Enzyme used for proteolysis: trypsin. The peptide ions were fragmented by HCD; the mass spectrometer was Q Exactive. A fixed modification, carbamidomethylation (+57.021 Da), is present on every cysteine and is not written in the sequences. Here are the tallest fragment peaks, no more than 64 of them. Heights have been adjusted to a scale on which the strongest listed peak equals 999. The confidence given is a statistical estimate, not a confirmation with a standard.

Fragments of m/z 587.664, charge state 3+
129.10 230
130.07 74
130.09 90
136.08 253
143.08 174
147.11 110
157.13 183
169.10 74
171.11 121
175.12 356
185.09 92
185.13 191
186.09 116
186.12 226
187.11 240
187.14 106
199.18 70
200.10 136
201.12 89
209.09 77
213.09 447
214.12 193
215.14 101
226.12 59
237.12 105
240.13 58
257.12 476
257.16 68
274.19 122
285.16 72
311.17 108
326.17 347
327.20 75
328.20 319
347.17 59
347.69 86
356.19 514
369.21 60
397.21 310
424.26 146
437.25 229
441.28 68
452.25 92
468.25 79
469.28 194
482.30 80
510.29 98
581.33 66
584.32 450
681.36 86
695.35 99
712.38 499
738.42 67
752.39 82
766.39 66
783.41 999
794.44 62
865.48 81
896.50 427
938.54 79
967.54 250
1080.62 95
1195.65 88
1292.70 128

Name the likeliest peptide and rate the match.
AANIVPDLAIAQFYVR
How sure: 0.98

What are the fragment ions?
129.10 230 unknown
130.07 74 unknown
130.09 90 unknown
136.08 253 immonium Y
143.08 174 b2
147.11 110 unknown
157.13 183 internal LA-CO
169.10 74 unknown
171.11 121 unknown
175.12 356 y1
185.09 92 internal PD-CO
185.13 191 internal LA
186.09 116 internal AN
186.12 226 unknown
187.11 240 unknown
187.14 106 unknown
199.18 70 unknown
200.10 136 internal AQ
201.12 89 unknown
209.09 77 unknown
213.09 447 internal PD
214.12 193 unknown
215.14 101 unknown
226.12 59 unknown
237.12 105 unknown
240.13 58 unknown
257.12 476 b3
257.16 68 y2-NH3
274.19 122 y2
285.16 72 unknown
311.17 108 unknown
326.17 347 internal PDL
327.20 75 internal NIV
328.20 319 unknown
347.17 59 internal AQF
347.69 86 unknown
356.19 514 unknown
369.21 60 unknown
397.21 310 internal PDLA
424.26 146 internal NIVP
437.25 229 y3
441.28 68 a5
452.25 92 b5-NH3
468.25 79 unknown
469.28 194 b5
482.30 80 unknown
510.29 98 internal PDLAI
581.33 66 internal PDLAIA
584.32 450 y4
681.36 86 b7
695.35 99 y5-NH3
712.38 499 y5
738.42 67 unknown
752.39 82 unknown
766.39 66 y6-NH3
783.41 999 y6
794.44 62 b8
865.48 81 b9
896.50 427 y7
938.54 79 unknown
967.54 250 y8
1080.62 95 y9
1195.65 88 y10
1292.70 128 y11

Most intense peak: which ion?
m/z 783.41 is y6: the last 6 residues (AQFYVR), charge 1+.